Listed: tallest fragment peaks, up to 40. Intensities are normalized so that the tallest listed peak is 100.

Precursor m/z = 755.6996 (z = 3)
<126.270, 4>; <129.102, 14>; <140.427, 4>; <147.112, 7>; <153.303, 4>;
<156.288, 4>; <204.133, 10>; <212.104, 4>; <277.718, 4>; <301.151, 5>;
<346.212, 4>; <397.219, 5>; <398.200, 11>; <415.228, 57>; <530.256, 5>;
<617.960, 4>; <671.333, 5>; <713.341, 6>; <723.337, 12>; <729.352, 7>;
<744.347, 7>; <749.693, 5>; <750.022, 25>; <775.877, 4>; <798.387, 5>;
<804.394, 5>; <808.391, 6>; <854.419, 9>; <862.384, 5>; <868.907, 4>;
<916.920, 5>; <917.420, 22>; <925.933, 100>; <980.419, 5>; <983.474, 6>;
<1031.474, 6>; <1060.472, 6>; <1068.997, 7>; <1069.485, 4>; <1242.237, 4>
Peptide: KGDQELHGDQTRIQEDPNGK [0.90]
Modifications: none; Elemental formula: C92H149N31O36; Calculated mass: 2264.0782 Da; Mass error: -0.5 ppm; Matched intensity: 76%; Protein's organism: Mus musculus; Order not fixed by the main ion series: G2-D3, Q4-E5, G8-E15, P17-N18
Ions assigned: y1-H2O = 129.102 | y1 = 147.112 | y2 = 204.133 | int(PN) = 212.104 | b3 = 301.151 | y4-H2O = 397.219 | y4-NH3 = 398.200 | y4 = 415.228 | y5 = 530.256 | b6 = 671.333 | y13²⁺ = 729.352 | precursor-H2O³⁺ = 749.693 | precursor-NH3³⁺ = 750.022 | b7 = 808.391 | y15²⁺ = 854.419 | b16-H2O²⁺ = 916.920 | b16-NH3²⁺ = 917.420 | b16²⁺ = 925.933 | b18²⁺ = 1031.474 | y19²⁺ = 1068.997

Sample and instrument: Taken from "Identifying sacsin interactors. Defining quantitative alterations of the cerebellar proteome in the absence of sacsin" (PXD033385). The study covers Homo sapiens and Mus musculus. Sample conditions: strain: C57BL/6; material: cerebellum; genotype: wild type; extract: whole tissue lysate (8 M urea); method: Orbitrap Exploris 480. The enzyme used for digestion was trypsin. Fragmentation: HCD.